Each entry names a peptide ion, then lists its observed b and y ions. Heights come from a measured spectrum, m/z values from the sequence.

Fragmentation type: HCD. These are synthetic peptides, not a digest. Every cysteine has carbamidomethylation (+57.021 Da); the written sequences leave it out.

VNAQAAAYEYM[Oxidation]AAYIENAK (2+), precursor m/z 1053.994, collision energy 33
214.119: 1000 = b2
285.156: 678 = b3
737.383: 537 = y6
461.235: 518 = y4
574.320: 484 = y5
332.193: 318 = y3
147.113: 268 = y1
808.420: 254 = y7
879.457: 225 = y8
218.150: 190 = y2
413.214: 180 = b4
484.251: 136 = b5
1481.662: 122 = y12
555.289: 122 = b6
1318.598: 90 = y11
1623.736: 77 = y14
1189.556: 68 = y10

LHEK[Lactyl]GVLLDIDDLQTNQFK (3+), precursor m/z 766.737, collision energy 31
736.399: 1000 = b6
637.330: 776 = y5
849.483: 695 = b7
294.181: 667 = y2
1077.594: 411 = b9
147.113: 399 = y1
1108.527: 399 = y9
993.500: 355 = y8
962.567: 299 = b8
765.389: 294 = y6
878.473: 241 = y7
422.240: 205 = y3
580.309: 204 = b4
536.283: 204 = y4
1221.611: 145 = y10
1336.638: 133 = y11
251.150: 101 = b2
1420.732: 97 = b12
380.193: 93 = b3
539.301: 88 = b9^2
425.245: 81 = b7^2
481.787: 70 = b8^2
611.309: 56 = y10^2
319.169: 51 = y5^2
497.254: 44 = y8^2
1190.678: 41 = b10
268.645: 39 = y4^2
554.767: 29 = y9^2
595.843: 18 = b10^2
1533.816: 13 = b13
368.703: 10 = b6^2
1305.705: 6 = b11
1562.806: 5 = y13

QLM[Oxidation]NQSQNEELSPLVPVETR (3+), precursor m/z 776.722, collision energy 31
601.330: 1000 = y5
910.536: 849 = y8
175.119: 749 = y1
631.287: 416 = b5
997.568: 332 = y9
700.399: 297 = y6
455.771: 291 = y8^2
276.167: 172 = y2
242.150: 165 = b2
813.483: 145 = y7
504.278: 132 = y4
1218.505: 124 = b10
718.319: 113 = b6
1368.737: 62 = y12
1110.652: 62 = y10
846.377: 41 = b7
970.490: 33 = y17^2
389.185: 28 = b3
1610.838: 16 = y14
1418.622: 12 = b12
960.420: 10 = b8
1089.463: 9 = b9

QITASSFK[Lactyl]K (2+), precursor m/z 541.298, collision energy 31
840.446: 1000 = y7
668.361: 833 = y5
147.113: 568 = y1
739.398: 485 = y6
347.229: 377 = y2
242.150: 300 = b2
581.329: 295 = y4
494.297: 201 = y3
343.198: 116 = b3
370.203: 89 = y6^2
953.530: 44 = y8
501.267: 36 = b5
291.168: 26 = y4^2
334.684: 20 = y5^2
935.483: 7 = b8

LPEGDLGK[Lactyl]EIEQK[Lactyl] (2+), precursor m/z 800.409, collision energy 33
743.867: 1000 = y12^2
975.499: 834 = y7
1260.632: 792 = y10
1389.674: 517 = y11
1011.499: 445 = b9
211.144: 429 = b2
476.235: 372 = y3
512.235: 365 = b5
589.319: 349 = y4
1088.583: 309 = y8
340.187: 280 = b3
718.362: 214 = y5
1203.610: 205 = y9
1486.727: 179 = y12
1124.583: 146 = b10
397.208: 94 = b4

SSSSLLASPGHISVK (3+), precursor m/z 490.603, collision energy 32
369.219: 1000 = y7^2
737.430: 979 = y7
175.071: 905 = b2
895.500: 706 = y9
824.462: 562 = y8
412.735: 510 = y8^2
147.113: 355 = y1
1008.584: 270 = y10
640.378: 250 = y6
504.795: 245 = y10^2
448.253: 214 = y9^2
333.213: 172 = y3
446.297: 152 = y4
583.356: 141 = y5
292.182: 87 = y5^2
320.692: 63 = y6^2
648.370: 63 = y13^2
561.338: 53 = y11^2
262.103: 52 = b3
604.854: 47 = y12^2
246.181: 46 = y2
462.219: 34 = b5
349.135: 33 = b4
1121.668: 31 = y11
646.341: 27 = b7
575.304: 14 = b6
691.886: 9 = y14^2
733.373: 3 = b8
1224.622: 3 = b13
1208.700: 2 = y12

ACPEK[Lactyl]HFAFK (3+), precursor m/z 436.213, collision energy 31
538.282: 1000 = y8^2
147.113: 458 = y1
294.181: 275 = y2
849.462: 230 = y6
512.287: 151 = y4
489.756: 91 = y7^2
649.346: 78 = y5
365.218: 77 = y3
978.504: 52 = y7
471.711: 6 = b7^2

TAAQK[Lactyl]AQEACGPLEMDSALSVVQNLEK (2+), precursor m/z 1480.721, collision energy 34
730.409: 1000 = y6
916.510: 901 = y8
572.304: 647 = b5
631.341: 505 = y5
503.282: 499 = y4
643.341: 486 = b6
1029.594: 469 = y9
829.478: 426 = y7
1187.663: 423 = y11
372.188: 371 = b4
1302.690: 342 = y12
900.442: 308 = b8
276.155: 284 = y2
1433.730: 263 = y13
1829.931: 259 = y17
389.239: 245 = y3
771.400: 195 = b7
1100.631: 188 = y10
244.129: 177 = b3
173.092: 162 = b2

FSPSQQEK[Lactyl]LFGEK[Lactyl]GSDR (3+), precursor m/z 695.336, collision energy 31
820.380: 1000 = y7
175.119: 973 = y1
434.199: 637 = y4
967.448: 617 = y8
634.315: 419 = y5
763.358: 318 = y6
804.352: 232 = b7
1117.552: 216 = b9
235.108: 186 = b2
1004.468: 174 = b8
547.251: 167 = b5
377.178: 137 = y3
410.693: 126 = y7^2
854.415: 115 = b14^2
1080.532: 115 = y9
540.770: 105 = y9^2
559.280: 102 = b9^2
833.408: 88 = y13^2
317.661: 59 = y5^2
502.738: 57 = b8^2
1264.621: 45 = b10
290.146: 38 = y2
1409.691: 36 = y11
675.310: 20 = b6
1280.648: 11 = y10